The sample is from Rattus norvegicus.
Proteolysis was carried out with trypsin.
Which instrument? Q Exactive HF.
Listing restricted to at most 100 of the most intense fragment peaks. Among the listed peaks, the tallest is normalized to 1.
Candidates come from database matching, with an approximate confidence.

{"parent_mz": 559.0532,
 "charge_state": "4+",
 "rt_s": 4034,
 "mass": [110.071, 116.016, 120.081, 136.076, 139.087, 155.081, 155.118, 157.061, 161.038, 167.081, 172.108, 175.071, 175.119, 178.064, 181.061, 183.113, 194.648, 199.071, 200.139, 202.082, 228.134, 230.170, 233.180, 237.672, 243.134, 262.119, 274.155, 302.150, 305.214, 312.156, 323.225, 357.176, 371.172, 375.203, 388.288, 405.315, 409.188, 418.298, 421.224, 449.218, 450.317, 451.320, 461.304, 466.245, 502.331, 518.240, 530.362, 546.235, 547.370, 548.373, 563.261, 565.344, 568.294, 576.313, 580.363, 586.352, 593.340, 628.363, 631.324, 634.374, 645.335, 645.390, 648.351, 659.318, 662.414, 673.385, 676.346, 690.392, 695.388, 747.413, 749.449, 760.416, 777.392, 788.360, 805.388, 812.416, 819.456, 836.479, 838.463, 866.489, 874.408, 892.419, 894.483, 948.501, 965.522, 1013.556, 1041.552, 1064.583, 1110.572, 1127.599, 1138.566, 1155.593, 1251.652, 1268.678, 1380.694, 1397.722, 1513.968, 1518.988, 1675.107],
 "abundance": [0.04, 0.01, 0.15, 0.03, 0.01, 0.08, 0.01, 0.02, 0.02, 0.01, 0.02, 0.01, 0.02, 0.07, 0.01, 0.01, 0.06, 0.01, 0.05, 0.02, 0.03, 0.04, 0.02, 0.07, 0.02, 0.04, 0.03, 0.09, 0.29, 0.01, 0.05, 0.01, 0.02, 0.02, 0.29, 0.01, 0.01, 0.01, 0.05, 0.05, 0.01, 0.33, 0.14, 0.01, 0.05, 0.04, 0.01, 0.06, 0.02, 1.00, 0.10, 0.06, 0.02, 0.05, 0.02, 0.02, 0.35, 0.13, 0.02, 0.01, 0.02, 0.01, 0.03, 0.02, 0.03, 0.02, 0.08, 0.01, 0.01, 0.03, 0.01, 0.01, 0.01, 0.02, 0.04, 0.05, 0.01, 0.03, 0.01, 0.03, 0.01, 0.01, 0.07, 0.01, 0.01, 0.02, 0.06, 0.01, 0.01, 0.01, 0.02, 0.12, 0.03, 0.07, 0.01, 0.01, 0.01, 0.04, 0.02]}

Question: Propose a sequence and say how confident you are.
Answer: C[+57.0215]K[+304.2071]PGFFNLESSNPK[+304.2071]
How sure: 0.99

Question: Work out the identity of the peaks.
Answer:
120.081  imm(F)
155.081  int(PG)
157.061  int(SS-H2O)
175.071  int(SS)
200.139  int(NL-CO)
202.082  int(SN)
228.134  int(NL)
243.134  int(LE)
262.119  int(FN)
302.150  int(PGF)
305.214  intact tag
357.176  int(NLE)
375.203  int(FNL)
409.188  int(FFN)
449.218  int(PGFF)
451.320  y1
530.362  y2-H2O
548.373  y2
563.261  int(PGFFN)
565.344  a2
576.313  b2-NH3
593.340  b2
645.390  y3-NH3
662.414  y3
676.346  int(PGFFNL)
690.392  b3
747.413  b4
749.449  y4
777.392  b11-H2O^2
812.416  y12-NH3^2
819.456  y5-NH3
836.479  y5
866.489  a5
894.483  b5
948.501  y6-NH3
965.522  y6
1013.556  a6
1041.552  b6
1127.599  a7
1138.566  b7-NH3
1155.593  b7
1251.652  b8-NH3
1268.678  b8
1380.694  b9-NH3
1397.722  b9

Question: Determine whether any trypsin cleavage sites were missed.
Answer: No missed cleavages.